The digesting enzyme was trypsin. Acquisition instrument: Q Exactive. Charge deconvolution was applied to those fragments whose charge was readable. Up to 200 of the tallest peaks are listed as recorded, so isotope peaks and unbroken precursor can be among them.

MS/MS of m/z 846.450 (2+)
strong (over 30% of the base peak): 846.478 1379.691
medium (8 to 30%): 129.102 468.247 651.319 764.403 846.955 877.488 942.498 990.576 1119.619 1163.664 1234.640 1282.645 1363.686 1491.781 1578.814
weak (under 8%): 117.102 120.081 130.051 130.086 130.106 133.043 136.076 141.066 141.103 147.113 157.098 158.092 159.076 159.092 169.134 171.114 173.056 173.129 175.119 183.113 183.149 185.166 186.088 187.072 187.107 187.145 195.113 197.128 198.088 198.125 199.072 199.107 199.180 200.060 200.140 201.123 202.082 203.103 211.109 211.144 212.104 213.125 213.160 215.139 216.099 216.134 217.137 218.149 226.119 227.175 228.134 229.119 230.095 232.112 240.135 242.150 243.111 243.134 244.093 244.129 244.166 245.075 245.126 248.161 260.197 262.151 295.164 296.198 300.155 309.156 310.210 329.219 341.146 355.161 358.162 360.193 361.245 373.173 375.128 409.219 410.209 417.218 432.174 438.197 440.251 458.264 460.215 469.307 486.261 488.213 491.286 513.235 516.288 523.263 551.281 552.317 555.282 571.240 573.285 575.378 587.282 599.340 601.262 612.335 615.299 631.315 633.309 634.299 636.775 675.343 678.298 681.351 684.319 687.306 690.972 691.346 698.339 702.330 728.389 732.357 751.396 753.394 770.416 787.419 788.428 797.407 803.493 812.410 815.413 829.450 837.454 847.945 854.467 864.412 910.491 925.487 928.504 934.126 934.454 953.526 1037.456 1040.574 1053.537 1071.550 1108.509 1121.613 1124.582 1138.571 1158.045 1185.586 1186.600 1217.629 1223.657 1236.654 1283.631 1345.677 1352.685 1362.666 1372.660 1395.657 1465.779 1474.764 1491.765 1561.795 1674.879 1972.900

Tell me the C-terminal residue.
Arginine, i.e. R.

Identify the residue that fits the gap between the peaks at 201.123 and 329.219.
The match is lysine (K): gap 128.096, residue mass 128.095.

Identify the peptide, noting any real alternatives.
LSKEDELLLQNFSR
Match confidence: 0.99

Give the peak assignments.
120.081 is F immonium | 158.092 is y1-NH3 | 173.129 is a2 | 175.119 is y1 | 183.113 is b2-H2O | 201.123 is b2 | 245.126 is y2-NH3 | 262.151 is y2 | 329.219 is b3 | 355.161 is internal KED-H2O | 358.162 is internal DEL | 373.173 is internal KED | 409.219 is y3 | 440.251 is b4-H2O | 458.264 is b4 | 523.263 is y4 | 555.282 is b5-H2O | 573.285 is b5 | 633.309 is y5-H2O | 634.299 is y5-NH3 | 651.319 is y5 | 684.319 is b6-H2O | 702.330 is b6 | 764.403 is y6 | 787.419 is a7 | 797.407 is b7-H2O | 815.413 is b7 | 837.454 is precursor-H2O++ | 877.488 is y7 | 910.491 is b8-H2O | 928.504 is b8 | 990.576 is y8 | 1119.619 is y9 | 1217.629 is y10-NH3 | 1234.640 is y10 | 1345.677 is y11-H2O | 1363.686 is y11 | 1474.764 is y12-NH3 | 1491.781 is y12 | 1561.795 is y13-NH3 | 1578.814 is y13